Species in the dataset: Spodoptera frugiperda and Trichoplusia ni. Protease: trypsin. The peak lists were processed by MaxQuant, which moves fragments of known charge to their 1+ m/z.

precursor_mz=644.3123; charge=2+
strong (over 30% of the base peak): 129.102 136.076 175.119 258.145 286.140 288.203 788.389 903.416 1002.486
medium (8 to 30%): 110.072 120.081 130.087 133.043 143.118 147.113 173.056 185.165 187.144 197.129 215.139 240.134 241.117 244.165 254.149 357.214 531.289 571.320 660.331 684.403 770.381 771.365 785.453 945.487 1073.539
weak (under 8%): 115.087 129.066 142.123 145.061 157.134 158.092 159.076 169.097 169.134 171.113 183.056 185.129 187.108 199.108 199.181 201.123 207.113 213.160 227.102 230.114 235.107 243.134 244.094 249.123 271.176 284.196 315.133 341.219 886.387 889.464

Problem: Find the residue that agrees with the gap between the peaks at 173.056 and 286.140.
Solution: gap=113.084; residue=leucine or isoleucine (L/I); residue mass=113.084

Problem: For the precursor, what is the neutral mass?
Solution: The neutral mass is 1286.610 Da, from (m/z − 1.00728) × 2.

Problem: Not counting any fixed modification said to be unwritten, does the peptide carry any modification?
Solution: Yes, list deamidation on N1.

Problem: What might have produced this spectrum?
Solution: N(deam)GIVDQENELR, secure, 98%

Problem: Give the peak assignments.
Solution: int. GI-CO = 143.118, a(2) = 145.061, y(1)-NH3 = 158.092, int. GI = 171.113, b(2) = 173.056, y(1) = 175.119, int. IV-CO = 185.165, int. IV = 213.160, int. EL-CO = 215.139, int. EL = 243.134, int. DQ = 244.094, a(3) = 258.145, y(2)-NH3 = 271.176, b(3) = 286.140, y(2) = 288.203, y(4) = 531.289, y(5) = 660.331, y(6)-H2O = 770.381, y(6)-NH3 = 771.365, y(6) = 788.389, y(7)-NH3 = 886.387, y(7) = 903.416, y(8) = 1002.486

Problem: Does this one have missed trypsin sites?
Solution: None were missed.

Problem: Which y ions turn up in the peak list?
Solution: y1, y2, y4, y5, y6, y7 and y8.

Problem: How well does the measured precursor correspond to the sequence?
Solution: The deviation from the calculated m/z of 644.3124 is -0.2 ppm.